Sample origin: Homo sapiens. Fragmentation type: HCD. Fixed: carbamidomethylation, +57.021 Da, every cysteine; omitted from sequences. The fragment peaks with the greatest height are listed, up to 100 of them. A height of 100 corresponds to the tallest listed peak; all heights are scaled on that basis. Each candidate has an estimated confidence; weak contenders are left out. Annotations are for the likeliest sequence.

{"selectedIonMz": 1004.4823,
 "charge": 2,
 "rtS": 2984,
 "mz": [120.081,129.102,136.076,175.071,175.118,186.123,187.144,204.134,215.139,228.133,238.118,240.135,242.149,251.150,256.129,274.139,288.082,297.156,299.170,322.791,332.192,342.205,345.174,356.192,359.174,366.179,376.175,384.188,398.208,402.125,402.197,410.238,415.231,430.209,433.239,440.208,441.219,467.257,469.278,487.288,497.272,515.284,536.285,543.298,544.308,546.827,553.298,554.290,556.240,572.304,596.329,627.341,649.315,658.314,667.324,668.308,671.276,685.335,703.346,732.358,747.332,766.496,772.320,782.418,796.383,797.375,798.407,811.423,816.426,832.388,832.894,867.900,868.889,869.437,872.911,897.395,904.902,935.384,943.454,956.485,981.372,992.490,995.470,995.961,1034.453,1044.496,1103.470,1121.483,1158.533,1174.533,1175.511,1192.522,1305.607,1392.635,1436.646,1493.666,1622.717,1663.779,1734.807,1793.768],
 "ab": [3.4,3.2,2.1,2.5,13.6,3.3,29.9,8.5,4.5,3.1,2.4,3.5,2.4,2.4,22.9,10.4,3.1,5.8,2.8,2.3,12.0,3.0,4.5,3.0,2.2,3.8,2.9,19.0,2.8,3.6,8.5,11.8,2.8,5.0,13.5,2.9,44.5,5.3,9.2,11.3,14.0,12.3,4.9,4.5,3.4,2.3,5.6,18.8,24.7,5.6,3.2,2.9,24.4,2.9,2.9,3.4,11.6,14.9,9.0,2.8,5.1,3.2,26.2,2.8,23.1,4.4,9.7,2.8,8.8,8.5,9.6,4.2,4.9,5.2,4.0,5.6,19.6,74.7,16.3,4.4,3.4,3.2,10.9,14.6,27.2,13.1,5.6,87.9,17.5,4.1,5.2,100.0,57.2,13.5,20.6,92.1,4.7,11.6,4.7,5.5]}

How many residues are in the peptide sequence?
19 residues long.

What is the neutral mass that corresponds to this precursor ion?
2006.950 Da. Working: subtract the proton mass 1.00728 from the m/z, then multiply by 2.

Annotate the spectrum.
y1 175.118, y3 441.219, y5 671.276, y6 772.320, y7 935.384, y8 1034.453, y9 1121.483, y10 1192.522, y11 1305.607, y12 1436.646, y13 1493.666, y13^2+ 747.332, y15 1663.779, y15^2+ 832.388, y16 1734.807, y16^2+ 867.900, b2 175.071, b3 274.139, b4 345.174, b5 402.197, b6 515.284, b7 572.304, b8 703.346, b9 816.426, y9-18 1103.470, b3-18 256.129, b5-18 384.188, b6-18 497.272, b7-18 554.290, b8-18 685.335, b11-18 956.485, a6 487.288, a7 544.308, p-18^2+ 995.470, p-17^2+ 995.961, VAG internal 228.133, AGL internal 242.149, AGLG internal 299.170, GLGM internal 359.174, imm Y 136.076, y15^2+ 13C 832.894

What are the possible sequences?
{"SSVAGLGMLASVYTDDHER": "high"}

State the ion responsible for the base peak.
The ion y10 accounts for m/z 1192.522: the last 10 residues (ASVYTDDHER), charge 1+.

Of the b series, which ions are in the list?
b2, b3, b4, b5, b6, b7, b8 and b9.